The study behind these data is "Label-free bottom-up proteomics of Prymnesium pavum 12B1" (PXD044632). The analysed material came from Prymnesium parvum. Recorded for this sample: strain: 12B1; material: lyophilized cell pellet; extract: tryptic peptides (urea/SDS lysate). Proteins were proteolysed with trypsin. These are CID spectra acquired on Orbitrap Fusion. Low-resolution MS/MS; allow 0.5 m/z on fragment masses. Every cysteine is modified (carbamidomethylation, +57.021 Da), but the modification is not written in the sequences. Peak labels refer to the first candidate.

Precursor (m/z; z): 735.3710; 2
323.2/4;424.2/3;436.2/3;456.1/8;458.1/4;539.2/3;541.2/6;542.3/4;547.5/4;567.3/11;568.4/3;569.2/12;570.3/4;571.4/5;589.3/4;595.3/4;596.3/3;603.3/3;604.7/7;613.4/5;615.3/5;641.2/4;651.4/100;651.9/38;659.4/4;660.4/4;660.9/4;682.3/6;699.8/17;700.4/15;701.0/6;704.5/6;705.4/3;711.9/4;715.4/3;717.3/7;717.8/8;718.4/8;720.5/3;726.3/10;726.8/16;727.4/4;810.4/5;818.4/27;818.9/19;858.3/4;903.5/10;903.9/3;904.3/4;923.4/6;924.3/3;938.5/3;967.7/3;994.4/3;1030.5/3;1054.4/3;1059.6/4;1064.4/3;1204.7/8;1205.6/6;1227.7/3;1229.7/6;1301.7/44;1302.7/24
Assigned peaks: y4 = 436.2 | y5 +M = 567.3 | y6 +D = 682.3 | y7 +Q = 810.4 | y8 +I = 923.4 | y9 +A = 994.4 | y11 +PL = 1204.7 | y12 +P = 1301.7 | y12++ = 651.4 | y13++ +P = 699.8 | b6 = 547.5 | b7 +I = 660.4 | b9 +QD = 903.5 | parent-H2O++ = 726.3 | y5 isotope = 568.4 | y8 isotope = 924.3 | y11 isotope = 1205.6 | y12 isotope = 1302.7
Possible peptides: {"APPPLAIQDMSSSR": 0.99}
Modified residues: none
Formula: C62H104N18O21S
Intensity explained: 47%
Observed mass: 1468.727 Da